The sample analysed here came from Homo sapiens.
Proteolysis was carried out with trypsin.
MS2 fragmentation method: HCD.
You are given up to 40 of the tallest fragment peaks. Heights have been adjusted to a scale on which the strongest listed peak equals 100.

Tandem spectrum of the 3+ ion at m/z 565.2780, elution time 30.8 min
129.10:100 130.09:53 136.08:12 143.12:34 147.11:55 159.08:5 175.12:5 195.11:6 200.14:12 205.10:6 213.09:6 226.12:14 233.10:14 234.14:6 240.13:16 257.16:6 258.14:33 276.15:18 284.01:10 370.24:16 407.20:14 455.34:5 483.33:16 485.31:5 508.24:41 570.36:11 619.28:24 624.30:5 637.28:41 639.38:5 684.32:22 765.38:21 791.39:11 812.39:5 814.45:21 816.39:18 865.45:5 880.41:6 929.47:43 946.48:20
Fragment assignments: 129.10: y1-H2O+, 130.09: y1-NH3+, 147.11: y1+, 195.11: b2-H2O+, 205.10: internal TM-CO, 233.10: internal TM, 258.14: y2-H2O+, 276.15: y2+, 407.20: y3+, 508.24: y4+, 619.28: y5-H2O+, 637.28: y5+, 765.38: y6+, 880.41: y7+
Leading candidate: (+42.01)-LGGKLSSEDKETMEK
Posterior probability: 0.90
Calculated monoisotopic mass: 1692.8240 Da
Bond coverage: 7 of 14
From protein: Endoplasmic reticulum chaperone BiP (HSPA5, P11021)
Stretches of unproven order: L1-E8